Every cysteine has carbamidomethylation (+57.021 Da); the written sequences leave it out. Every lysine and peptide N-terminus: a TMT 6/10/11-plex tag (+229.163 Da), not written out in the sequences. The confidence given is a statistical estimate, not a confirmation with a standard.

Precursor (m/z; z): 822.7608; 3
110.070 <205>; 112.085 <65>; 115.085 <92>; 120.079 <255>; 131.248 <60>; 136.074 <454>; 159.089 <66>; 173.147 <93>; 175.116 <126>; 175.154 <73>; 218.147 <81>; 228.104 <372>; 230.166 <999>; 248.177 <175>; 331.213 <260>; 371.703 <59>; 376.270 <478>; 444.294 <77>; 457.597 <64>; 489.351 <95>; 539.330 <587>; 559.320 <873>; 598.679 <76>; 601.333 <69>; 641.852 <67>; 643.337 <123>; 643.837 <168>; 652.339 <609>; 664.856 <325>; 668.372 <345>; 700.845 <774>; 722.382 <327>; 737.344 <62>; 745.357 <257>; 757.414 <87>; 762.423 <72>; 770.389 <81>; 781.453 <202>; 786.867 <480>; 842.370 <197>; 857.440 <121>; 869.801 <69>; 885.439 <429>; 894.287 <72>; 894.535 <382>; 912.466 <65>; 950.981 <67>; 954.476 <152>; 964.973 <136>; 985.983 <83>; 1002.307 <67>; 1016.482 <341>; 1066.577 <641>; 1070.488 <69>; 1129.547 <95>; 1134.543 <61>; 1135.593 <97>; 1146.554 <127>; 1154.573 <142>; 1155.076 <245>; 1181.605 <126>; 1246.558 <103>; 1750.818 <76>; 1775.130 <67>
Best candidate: TLDYYMLRN[+0.9840]GDILEYK
Confidence: 0.99
Modified residues: deamidation on N9
Precursor error: -12.6 ppm
Intensity explained: 61%
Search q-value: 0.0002
Observed mass: 2465.261 Da
What each peak is: 112.085 (imm(R-17)) | 136.074 (imm(Y)) | 230.166 (cleaved tag) | 331.213 (b1) | 376.270 (y1) | 444.294 (b2) | 539.330 (y2) | 559.320 (b3) | 643.337 (b8^2+) | 643.837 (b8^2+ 13C) | 668.372 (y3) | 700.845 (b9^2+) | 722.382 (b4) | 781.453 (y4) | 786.867 (b11^2+) | 857.440 (a5) | 885.439 (b5) | 894.535 (y5) | 954.476 (y13^2+) | 1016.482 (b6) | 1066.577 (y7) | 1181.605 (y8)

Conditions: Sample from Mus musculus. Conditions of this sample: run type: fraction series; material: striatum; mixed conditions: vehicle + L-dopa and sitagliptin + L-dopa; fraction: fraction 03. The peptides result from digestion with trypsin. Instrument and fragmentation method: Orbitrap Exploris 240, HCD.